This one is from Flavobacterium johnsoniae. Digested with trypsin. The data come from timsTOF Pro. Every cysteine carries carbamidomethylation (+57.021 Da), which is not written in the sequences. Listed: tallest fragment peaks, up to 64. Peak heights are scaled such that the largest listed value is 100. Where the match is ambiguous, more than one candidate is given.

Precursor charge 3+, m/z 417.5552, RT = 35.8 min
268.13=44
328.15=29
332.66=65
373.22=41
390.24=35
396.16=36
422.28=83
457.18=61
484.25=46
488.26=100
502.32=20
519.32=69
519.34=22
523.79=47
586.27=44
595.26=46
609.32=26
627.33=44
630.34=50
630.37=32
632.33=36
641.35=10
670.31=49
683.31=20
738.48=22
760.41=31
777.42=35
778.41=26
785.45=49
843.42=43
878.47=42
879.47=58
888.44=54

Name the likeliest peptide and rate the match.
GFAPTEEPFKK
Posterior probability: 0.90
Next best: n/a

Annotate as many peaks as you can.
488.26 [y_8^2], 422.28 [y_3], 519.32 [y_4], 523.79 [y_9^2], 878.47 [y_7], 777.42 [y_6], 630.37 [y_5-H2O], 328.15 [internal-PTE]

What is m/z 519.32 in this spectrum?
m/z 519.32 corresponds to y_4, i.e. the last 4 residues (PFKK), charge 1+.

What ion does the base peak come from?
The m/z 488.26 peak is y_8^2, meaning the last 8 residues (PTEEPFKK), charge 2+.

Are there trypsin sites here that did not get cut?
1, namely after K10.